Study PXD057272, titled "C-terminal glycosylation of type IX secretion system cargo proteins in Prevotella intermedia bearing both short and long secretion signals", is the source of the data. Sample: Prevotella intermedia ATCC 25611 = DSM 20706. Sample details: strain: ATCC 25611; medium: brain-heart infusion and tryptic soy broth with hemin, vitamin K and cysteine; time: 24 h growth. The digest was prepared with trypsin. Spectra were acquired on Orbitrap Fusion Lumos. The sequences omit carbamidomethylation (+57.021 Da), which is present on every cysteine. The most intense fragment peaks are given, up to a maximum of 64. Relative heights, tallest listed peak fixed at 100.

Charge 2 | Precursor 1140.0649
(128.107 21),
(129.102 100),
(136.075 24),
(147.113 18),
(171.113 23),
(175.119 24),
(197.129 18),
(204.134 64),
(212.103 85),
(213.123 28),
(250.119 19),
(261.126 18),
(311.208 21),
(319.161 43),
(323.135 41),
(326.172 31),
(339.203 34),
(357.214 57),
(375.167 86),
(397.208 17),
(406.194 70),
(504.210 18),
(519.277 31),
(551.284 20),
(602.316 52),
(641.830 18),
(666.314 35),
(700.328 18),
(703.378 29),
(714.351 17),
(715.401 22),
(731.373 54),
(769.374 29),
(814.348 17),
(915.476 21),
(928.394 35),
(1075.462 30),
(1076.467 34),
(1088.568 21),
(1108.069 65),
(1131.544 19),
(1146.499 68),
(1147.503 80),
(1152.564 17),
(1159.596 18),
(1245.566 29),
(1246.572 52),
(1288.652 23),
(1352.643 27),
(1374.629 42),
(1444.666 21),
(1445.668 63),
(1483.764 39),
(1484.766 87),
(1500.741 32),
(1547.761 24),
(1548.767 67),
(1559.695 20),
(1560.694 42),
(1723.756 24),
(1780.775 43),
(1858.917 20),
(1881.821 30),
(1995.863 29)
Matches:
1. KVEPNYPVEATAAEIM(+15.99)LSDGK via the M+1 peak, very low
Neutral mass: 2278.115 Da (M+1 peak)
Peak identities:
y1 +K 147.113
y2 +G 204.134
y3 +D 319.161
y4 +S 406.194
y5 +L 519.277
y6 +M(+15.99) 666.314
y15 1547.761
b3 +KVE 357.214
b6 +PNY 731.373
y1-H2O 129.102
y6-CH4SO 602.316
y7-CH4SO 715.401
y9-CH4SO 915.476
y15-CH4SO 1483.764
b3-H2O 339.203
b5-NH3 551.284
b6-NH3 714.351
a6 703.378
internal VEP 326.172
internal PNY 375.167
internal PVEA 397.208
internal EPNY 504.210
internal PNYPVE 700.328
Y immonium 136.075
y15-CH4SO 13C 1484.766
y15 13C 1548.767